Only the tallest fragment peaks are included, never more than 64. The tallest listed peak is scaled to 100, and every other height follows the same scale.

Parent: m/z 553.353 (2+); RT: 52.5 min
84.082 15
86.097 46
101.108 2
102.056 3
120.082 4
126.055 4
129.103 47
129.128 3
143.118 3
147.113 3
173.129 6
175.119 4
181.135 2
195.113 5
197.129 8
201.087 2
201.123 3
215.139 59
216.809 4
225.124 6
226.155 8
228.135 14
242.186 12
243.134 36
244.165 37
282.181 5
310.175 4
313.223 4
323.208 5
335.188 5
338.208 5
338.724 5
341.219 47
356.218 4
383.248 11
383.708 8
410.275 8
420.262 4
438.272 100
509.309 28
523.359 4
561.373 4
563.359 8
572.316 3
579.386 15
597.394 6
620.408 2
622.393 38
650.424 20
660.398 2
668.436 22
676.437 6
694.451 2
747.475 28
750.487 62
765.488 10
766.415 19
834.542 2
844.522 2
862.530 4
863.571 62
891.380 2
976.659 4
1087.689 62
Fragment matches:
ion	m/z
immonium K-NH3	84.08
immonium L/I	86.10
immonium K	101.11
a1	102.06
y1-H2O	129.10
y1	147.11
internal PP	195.11
a2	215.14
b2-H2O	225.12
y2-H2O	226.16
internal IK	242.19
b2	243.13
y2	244.17
internal LAP	282.18
internal KLA	313.22
y3-H2O	323.21
b3-H2O	338.21
y3	341.22
b3	356.22
b7^2+	383.25
internal KLAP	410.28
y4-H2O	420.26
y4	438.27
y5	509.31
b5-H2O	579.39
b5	597.39
y6	622.39
b6-H2O	650.42
b6	668.44
b7-H2O	747.48
y7	750.49
b7	765.49
y8	863.57
y9	976.66
Proposed sequence: EIIKLAPPPK (confidence 99%)
PTMs: none; Monoisotopic mass: 1104.6907 Da; Bonds covered: 9 of 9; Protein's organism: Homo sapiens; Residues the ladder does not order: none

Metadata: In terms of species, the sample is from Homo sapiens. The sample: extract: MHC class I immunoprecipitated peptides. No digest: the peptides were measured without adding a protease. Instrument used: orbitrap.